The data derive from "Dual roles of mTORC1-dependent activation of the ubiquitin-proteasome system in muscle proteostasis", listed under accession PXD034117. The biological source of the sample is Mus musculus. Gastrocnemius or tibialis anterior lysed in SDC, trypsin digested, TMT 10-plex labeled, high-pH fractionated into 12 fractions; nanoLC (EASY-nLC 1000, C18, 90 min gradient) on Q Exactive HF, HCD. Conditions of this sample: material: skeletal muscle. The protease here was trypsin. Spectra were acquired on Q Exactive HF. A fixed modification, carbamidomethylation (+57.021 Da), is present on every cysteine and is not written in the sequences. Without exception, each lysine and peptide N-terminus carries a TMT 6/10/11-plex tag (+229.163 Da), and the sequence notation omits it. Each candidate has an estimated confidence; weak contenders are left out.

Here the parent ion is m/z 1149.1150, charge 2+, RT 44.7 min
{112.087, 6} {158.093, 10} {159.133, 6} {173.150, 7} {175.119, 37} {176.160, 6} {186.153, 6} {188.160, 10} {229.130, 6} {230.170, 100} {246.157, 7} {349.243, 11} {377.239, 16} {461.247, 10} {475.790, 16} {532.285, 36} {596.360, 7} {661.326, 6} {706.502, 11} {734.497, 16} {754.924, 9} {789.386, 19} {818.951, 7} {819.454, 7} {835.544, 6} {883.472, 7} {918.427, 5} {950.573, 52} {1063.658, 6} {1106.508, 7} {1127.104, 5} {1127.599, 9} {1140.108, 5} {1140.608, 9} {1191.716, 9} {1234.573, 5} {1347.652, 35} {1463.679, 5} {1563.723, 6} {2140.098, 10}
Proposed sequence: FKTDLQSTEQEAGGTAR (confidence 99%)
Theoretical neutral mass: 2296.2065 Da
Mass error: +3.9 ppm
Explained intensity: 84%
Backbone bonds with an ion: 13 of 16
Protein: Obscurin (Obscn, A2AAJ9)
Position in protein: 5015-5031
Organism: Mus musculus
Order not shown by the fragments: S7-T8, G13-T15
Interpreted peaks: 175.119 [y1 +R], 246.157 [y2 +A], 461.247 [y5 +GGT], 532.285 [y6 +A], 661.326 [y7 +E], 789.386 [y8 +Q], 918.427 [y9 +E], 1106.508 [y11 +ST], 1234.573 [y12 +Q], 1347.652 [y13 +L], 1563.723 [y15 +TD], 377.239 [b1 +F], 734.497 [b2 +K], 835.544 [b3 +T], 950.573 [b4 +D], 1063.658 [b5 +L], 1191.716 [b6 +Q], 754.924 [b9²⁺ +STE], 818.951 [b10²⁺ +Q], 883.472 [b11²⁺ +E], 158.093 [y1-NH3], 229.130 [y2-NH3], 349.243 [a1], 706.502 [a2], 1140.108 [prec-H2O²⁺], 1140.608 [prec-NH3²⁺], 112.087 [imm. R-NH3], 230.170 [intact tag], 819.454 [b10²⁺+i]